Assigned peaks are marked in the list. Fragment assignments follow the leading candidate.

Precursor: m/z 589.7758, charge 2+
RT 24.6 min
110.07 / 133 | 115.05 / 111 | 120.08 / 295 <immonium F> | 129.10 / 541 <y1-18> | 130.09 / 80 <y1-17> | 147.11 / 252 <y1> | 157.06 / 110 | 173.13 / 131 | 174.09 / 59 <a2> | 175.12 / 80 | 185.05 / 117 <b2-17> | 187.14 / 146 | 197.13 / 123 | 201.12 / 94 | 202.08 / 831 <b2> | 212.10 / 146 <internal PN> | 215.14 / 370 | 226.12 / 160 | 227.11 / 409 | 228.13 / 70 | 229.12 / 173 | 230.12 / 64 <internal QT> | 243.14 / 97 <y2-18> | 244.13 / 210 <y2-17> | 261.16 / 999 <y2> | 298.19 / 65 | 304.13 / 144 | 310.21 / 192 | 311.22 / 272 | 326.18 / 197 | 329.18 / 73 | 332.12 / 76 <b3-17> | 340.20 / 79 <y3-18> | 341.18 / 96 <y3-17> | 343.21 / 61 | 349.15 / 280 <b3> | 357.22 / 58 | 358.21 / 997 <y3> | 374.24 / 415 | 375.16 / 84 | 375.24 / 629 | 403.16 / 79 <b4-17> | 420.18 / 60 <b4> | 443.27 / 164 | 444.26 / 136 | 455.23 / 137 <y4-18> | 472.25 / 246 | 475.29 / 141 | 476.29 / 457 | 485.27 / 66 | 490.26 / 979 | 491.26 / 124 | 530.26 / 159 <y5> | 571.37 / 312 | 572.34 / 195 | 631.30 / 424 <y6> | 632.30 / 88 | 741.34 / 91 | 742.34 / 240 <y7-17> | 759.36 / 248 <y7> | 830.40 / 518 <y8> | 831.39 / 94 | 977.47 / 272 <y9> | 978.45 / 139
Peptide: SNFAQTGDPNK (near certain, 99%)
Modified residues: none
Chemical formula: C49H75N15O19
Monoisotopic mass: 1177.5364 Da
Mass error: +0.6 ppm
Intensity explained: 49%
Protein match: Carboxylic ester hydrolase (cel.1, Q7SXC0)
Residues: 485-495
Organism: Danio rerio
Precursor neutral mass: 1177.537 Da
Specificity: one end was not made by the enzyme
Residues the ladder does not order: S1-N2, G7-D8

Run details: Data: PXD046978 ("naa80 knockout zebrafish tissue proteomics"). The sample derives from Danio rerio. Zebrafish carrying CRISPR knockout alleles of naa80, the actin N-terminal acetyltransferase, were used to test whether Naa80 acetylates actins in vivo. Skeletal muscle, heart and gut from wild-type, heterozygous and homozygous (two allele) adult fish were analysed by shotgun proteomics to read actin N-terminal acetylation status. Sample conditions: material: gut; genotype: wild type. The proteins underwent trypsin digestion. The fragmentation method was HCD, and the measurements were made on Orbitrap Exploris 480.